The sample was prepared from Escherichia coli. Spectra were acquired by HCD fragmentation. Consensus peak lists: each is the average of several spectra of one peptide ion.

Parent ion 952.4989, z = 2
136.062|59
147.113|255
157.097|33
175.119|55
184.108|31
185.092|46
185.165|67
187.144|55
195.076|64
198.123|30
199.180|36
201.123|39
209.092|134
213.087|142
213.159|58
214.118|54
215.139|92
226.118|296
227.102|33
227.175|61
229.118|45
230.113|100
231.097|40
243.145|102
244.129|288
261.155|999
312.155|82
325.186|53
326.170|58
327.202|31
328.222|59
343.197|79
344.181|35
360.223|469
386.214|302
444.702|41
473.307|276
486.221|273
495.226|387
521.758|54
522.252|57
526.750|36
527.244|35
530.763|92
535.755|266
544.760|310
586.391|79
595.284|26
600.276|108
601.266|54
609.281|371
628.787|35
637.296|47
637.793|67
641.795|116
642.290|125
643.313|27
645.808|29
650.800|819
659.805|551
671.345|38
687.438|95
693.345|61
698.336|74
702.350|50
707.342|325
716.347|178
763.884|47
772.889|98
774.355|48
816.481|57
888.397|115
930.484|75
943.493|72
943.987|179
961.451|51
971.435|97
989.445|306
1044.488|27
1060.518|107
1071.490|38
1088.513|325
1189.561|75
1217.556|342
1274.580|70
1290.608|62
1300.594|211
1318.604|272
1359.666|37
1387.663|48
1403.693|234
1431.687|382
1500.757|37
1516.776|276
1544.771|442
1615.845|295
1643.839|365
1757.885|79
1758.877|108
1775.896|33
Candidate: TQRPSTCNTVETLLVNK (99%)
Modified residues: none; Calculated mass: 1902.9833 Da; Matched intensity: 85%; Bond coverage: 13 of 16; Protein's organism: Escherichia coli
Assignments:
- 261.155: y2
- 650.800: b12-H2O(2+)
- 659.805: b12(2+)
- 360.223: y3
- 1544.771: b14
- 495.226: b9(2+)
- 1431.687: b13
- 609.281: b11(2+)
- 1643.839: b15
- 1217.556: b11
- 707.342: b13-H2O(2+)
- 1088.513: b10
- 544.760: b10(2+)
- 989.445: b9
- 386.214: b3
- 1615.845: a15
- 244.129: y2-NH3
- 1516.776: a14
- 473.307: y4
- 486.221: b9-H2O(2+)
- 1318.604: b12
- 535.755: b10-H2O(2+)
- 147.113: y1
- 1403.693: a13
- 1300.594: b12-H2O
- 943.987: precursor-NH3(2+)
- 716.347: b13(2+)
- 213.087: b2-NH3
- 888.397: b8
- 600.276: b11-H2O(2+)
- 1758.877: b16 13C
- 1060.518: a10
- 243.145: y2-H2O
- 230.113: b2
- 772.889: b14(2+)
- 971.435: b9-H2O
- 687.438: y6
- 215.139: internal TL
- 343.197: y3-NH3
- 586.391: y5
- 1757.885: b16
- 1189.561: a11
- 943.493: precursor-H2O(2+)
- 185.165: internal LV-CO
- 1290.608: a12
- 227.175: internal LL
- 328.222: internal TLL
- 213.159: internal LV
- 326.170: internal ETL-H2O
- 816.481: y7
- 187.144: internal TL-CO
- 214.118: internal VN
- 961.451: a9
- 774.355: b7
- 763.884: b14-H2O(2+)
- 185.092: internal PS
- 229.118: internal VE
- 444.702: b8(2+)
- 231.097: internal ET
- 201.123: internal TV
- 1071.490: b10-NH3
- 671.345: b6
- 1500.757: y14-H2O
- 199.180: internal LL-CO
- 344.181: internal ETL
- 157.097: internal PS-CO
- 327.202: internal LVN